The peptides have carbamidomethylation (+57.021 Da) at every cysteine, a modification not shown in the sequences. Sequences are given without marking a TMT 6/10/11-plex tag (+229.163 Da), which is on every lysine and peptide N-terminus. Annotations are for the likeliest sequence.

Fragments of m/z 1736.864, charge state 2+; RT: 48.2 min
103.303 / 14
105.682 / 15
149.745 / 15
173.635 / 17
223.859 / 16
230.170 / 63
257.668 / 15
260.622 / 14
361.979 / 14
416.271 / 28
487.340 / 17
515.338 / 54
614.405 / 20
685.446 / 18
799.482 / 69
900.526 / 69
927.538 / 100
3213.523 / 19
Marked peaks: {"b(2) +VS": 416.271, "b(3) +V": 515.338, "b(4) +V": 614.405, "b(5) +A": 685.446, "b(6) +N": 799.482, "b(7) +T": 900.526, "y(6)-CH4SO": 927.538, "a(3)": 487.340, "tag ion": 230.170}
Shortlist:
* VSVVANTPSGPVEAFDFDEYQPEM(+15.99)LEK: 60%
* anything else: 40%

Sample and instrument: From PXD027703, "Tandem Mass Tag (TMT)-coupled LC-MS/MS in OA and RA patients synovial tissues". The origin of the sample is Homo sapiens. Sample details: run type: fraction series; material: synovial tissue; mixed groups: rheumatoid arthritis pools and osteoarthritis pools; extract: high pH reversed-phase peptide fraction. Digestion was done with trypsin. Fragment spectra were generated by HCD and measured on Q Exactive.